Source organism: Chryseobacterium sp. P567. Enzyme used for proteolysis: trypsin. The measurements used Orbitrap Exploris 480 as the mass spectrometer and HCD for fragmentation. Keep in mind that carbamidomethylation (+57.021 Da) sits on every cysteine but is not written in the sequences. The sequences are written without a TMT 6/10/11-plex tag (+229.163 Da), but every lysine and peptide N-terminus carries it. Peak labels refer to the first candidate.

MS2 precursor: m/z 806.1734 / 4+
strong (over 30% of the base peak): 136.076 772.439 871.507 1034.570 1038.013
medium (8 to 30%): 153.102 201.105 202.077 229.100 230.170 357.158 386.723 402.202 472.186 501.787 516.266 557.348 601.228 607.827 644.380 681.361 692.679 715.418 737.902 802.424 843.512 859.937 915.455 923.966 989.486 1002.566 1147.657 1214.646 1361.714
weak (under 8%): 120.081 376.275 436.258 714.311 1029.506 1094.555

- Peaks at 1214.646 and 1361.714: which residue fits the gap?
  The spacing comes out at 147.068. That corresponds to phenylalanine (F), residue mass 147.068.

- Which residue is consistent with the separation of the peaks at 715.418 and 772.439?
  The gap amounts to 57.021; the matching residue is glycine (G) at residue mass 57.021.

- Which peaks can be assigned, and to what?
  y4 516.27; y6 1002.57; y6++ 501.79; y8 1214.65; y8++ 607.83; y9 1361.71; y9++ 681.36; y10++ 737.90; y11++ 802.42; y12++ 859.94; y13++ 923.97; y14++ 989.49; y15++ 1038.01; y16++ 1094.56; b3 557.35; b4 644.38; b5 715.42; b6 772.44; b7 871.51; b8 1034.57; b9 1147.66; y13-NH3++ 915.46; y15-NH3++ 1029.51; a7 843.51; internal-PM-CO 201.11; internal-PM 229.10; internal-PMQ 357.16; internal-PMQD 472.19; internal-PMQDE 601.23; internal-PMQDEI 714.31; imm F 120.08; imm Y 136.08; cleaved tag 230.17

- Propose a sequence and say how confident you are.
  1. LVDSAGVYLPMQDEIFPDKEHFGR, probability 99%

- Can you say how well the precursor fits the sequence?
  Since the calculated m/z is 806.1731, the error works out to +0.4 ppm.

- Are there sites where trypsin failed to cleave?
  n = 1; after K19.

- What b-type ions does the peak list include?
  b3, b4, b5, b6, b7, b8 and b9.

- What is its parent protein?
  Acyl-CoA carboxylase subunit beta (EG352_18290, A0AAD0YZ58, Chryseobacterium indologenes), residues 134 to 157 (other genes whose proteins hold it: 2).